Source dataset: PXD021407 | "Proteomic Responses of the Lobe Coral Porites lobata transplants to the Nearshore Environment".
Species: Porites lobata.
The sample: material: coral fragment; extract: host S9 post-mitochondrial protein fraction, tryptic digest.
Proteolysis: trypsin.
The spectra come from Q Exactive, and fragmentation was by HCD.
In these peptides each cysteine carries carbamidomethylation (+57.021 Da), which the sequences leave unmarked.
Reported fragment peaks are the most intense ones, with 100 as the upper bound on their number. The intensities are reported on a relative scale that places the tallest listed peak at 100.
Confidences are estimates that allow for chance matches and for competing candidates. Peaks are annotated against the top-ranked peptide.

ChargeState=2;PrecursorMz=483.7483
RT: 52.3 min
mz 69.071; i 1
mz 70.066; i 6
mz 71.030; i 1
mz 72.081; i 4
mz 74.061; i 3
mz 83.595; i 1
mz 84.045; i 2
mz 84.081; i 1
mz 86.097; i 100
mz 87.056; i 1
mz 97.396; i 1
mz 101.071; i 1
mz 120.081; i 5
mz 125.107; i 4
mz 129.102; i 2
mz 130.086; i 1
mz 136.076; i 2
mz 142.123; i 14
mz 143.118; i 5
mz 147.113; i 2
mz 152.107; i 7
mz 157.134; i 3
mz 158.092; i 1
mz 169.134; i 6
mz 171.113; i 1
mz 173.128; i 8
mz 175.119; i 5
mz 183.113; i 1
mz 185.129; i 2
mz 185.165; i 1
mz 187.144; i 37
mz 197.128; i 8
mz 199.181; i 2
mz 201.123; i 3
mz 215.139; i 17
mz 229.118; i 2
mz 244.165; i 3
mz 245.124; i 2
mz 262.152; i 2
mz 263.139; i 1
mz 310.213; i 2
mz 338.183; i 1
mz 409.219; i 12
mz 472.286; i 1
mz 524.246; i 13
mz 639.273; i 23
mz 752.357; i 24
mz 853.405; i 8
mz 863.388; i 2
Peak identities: {"y1": 175.119, "y2": 262.152, "y3": 409.219, "y4": 524.246, "y5": 639.273, "y6": 752.357, "y7": 853.405, "b2": 215.139, "y1-17": 158.092, "y2-17": 245.124, "b2-18": 197.128, "b3-18": 310.213, "a2": 187.144, "int. ID-28": 201.123, "int. ID": 229.118, "imm. T": 74.061, "imm. L/I": 86.097, "imm. F": 120.081}
Call: LTIDDFSR
P(correct): 99%
Molecular formula: C42H67N11O15
Mass error: +0.2 ppm
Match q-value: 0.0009
Protein: Malate dehydrogenase (PLOB_00045554, A0ABN8N0D7)
Position in protein: 271-278
Cleavage: one end was not made by the enzyme
Order not shown by the fragments: none